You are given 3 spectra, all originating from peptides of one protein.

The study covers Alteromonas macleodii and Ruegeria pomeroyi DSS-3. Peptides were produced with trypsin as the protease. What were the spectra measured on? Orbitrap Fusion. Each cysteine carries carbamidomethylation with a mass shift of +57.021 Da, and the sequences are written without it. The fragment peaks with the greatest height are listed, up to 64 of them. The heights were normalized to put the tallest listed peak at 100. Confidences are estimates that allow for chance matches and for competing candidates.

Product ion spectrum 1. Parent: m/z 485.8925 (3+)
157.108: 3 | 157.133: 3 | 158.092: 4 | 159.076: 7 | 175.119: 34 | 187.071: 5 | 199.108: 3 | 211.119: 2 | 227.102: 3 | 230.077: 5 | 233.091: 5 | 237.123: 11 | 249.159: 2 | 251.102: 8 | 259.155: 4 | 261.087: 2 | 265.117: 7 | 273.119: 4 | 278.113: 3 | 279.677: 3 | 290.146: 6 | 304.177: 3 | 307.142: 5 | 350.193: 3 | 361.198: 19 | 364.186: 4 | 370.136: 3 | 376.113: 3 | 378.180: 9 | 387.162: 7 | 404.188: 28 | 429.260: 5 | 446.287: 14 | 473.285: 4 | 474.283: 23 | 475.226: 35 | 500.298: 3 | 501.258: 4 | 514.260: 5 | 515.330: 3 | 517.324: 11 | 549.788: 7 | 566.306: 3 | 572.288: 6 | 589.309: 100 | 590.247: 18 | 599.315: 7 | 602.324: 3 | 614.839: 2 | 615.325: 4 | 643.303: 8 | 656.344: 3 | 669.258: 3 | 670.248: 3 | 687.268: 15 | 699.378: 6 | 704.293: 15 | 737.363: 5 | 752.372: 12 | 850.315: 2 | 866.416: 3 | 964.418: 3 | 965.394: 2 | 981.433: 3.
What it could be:
1. RFGLDYNDANDR	very high, 99%
Labelled peaks: {"y1 +R": 175.119, "y2 +D": 290.146, "y3 +N": 404.188, "y4 +A": 475.226, "y5 +D": 590.247, "y6 +N": 704.293, "b2 +RF": 304.177, "b3 +G": 361.198, "b4 +L": 474.283, "b5 +D": 589.309, "b6 +Y": 752.372, "b7 +N": 866.416, "b8 +D": 981.433, "y1-18": 157.108, "y1-17": 158.092, "y2-17": 273.119, "y3-17": 387.162, "y6-17": 687.268, "b8-17": 964.418, "a4": 446.287, "int DA-28": 159.076, "int DA": 187.071, "int ND": 230.077, "int YN": 278.113}

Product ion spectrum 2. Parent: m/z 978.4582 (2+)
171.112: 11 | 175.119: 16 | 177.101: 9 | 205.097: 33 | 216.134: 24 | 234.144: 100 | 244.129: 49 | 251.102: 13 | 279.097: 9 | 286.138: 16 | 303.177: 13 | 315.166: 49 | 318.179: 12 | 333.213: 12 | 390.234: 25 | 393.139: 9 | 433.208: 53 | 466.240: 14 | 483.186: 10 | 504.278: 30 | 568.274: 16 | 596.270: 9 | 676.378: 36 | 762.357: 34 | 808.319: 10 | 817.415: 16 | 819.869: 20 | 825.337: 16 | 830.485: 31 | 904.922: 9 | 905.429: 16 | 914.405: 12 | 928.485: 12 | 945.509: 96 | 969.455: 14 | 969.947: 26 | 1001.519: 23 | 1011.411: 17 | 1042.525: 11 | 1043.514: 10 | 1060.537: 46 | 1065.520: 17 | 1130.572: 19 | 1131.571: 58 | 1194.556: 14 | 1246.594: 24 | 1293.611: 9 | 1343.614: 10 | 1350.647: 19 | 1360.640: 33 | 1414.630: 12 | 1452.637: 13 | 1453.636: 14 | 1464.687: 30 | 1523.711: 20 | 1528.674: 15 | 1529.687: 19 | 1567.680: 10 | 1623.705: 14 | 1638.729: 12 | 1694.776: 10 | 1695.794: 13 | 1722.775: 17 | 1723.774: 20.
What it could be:
1. FGLDYNDAN[Deamidated]DRAVNGVSK	very high, 99%
Labelled peaks: {"y2 +SK": 234.144, "y3 +V": 333.213, "y4 +G": 390.234, "y5 +N": 504.278, "y8 +RAV": 830.485, "y9 +D": 945.509, "y10 +N[Deamidated]": 1060.537, "y11 +A": 1131.571, "y12 +D": 1246.594, "y13 +N": 1360.640, "y14 +Y": 1523.711, "y14^2": 762.357, "y15 +D": 1638.729, "y15^2": 819.869, "y17^2 +GL": 904.922, "b2 +FG": 205.097, "b3 +L": 318.179, "b4 +D": 433.208, "b5 +Y": 596.270, "b7 +ND": 825.337, "b9 +AN[Deamidated]": 1011.411, "b13": 1452.637, "b15 +NG": 1623.705, "b16 +V": 1722.775, "y2-18": 216.134, "y9-17": 928.485, "y10-18": 1042.525, "y10-17": 1043.514, "y13-17": 1343.614, "b7-17": 808.319, "a2": 177.101, "a5": 568.274, "a16": 1694.776, "parent-18^2": 969.455, "parent-17^2": 969.947, "int GL": 171.112, "int GVS": 244.129, "int DY-28": 251.102, "int DY": 279.097, "int GLD": 286.138, "int DYN": 393.139, "y17^2+i": 905.429, "b13+i": 1453.636, "b16+i": 1723.774}

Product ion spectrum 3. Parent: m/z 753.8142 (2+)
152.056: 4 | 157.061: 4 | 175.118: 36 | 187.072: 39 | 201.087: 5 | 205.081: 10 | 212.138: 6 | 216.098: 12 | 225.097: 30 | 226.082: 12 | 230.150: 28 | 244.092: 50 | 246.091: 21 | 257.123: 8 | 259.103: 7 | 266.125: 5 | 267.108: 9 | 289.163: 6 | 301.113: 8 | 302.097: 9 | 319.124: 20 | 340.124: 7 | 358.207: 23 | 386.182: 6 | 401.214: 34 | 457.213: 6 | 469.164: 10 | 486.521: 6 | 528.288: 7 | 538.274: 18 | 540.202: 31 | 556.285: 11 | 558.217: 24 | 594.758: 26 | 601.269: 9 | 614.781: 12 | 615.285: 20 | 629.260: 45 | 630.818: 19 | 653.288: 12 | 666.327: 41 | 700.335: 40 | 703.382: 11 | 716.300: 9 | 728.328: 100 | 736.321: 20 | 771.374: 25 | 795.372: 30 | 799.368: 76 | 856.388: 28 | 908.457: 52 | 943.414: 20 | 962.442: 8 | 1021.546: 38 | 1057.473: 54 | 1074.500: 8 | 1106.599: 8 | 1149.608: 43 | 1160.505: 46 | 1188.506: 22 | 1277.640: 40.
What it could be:
1. GDNRDAVAGSNMNEG	very high, 99%
Labelled peaks: {"y2 +EG": 205.081, "y3 +N": 319.124, "b5": 558.217, "b6 +A": 629.260, "b7 +V": 728.328, "b8 +A": 799.368, "b9 +G": 856.388, "b10 +S": 943.414, "b11 +N": 1057.473, "b12 +M": 1188.506, "b12^2": 594.758, "b14^2 +NE": 716.300, "y2-18": 187.072, "y3-18": 301.113, "y3-17": 302.097, "a3": 259.103, "a6": 601.269, "a7": 700.335, "a8": 771.374, "a12": 1160.505, "int AGS": 216.098, "int NRDA": 457.213}

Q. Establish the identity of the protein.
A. Outer membrane porin (SPO3430, Q5LMY2, Ruegeria pomeroyi).

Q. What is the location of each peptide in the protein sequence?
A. RFGLDYNDANDR (36-47), FGLDYNDANDRAVNGVSK (37-54), GDNRDAVAGSNMNEG (284-298).

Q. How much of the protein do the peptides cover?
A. They cover 34 of 337 residues (10%).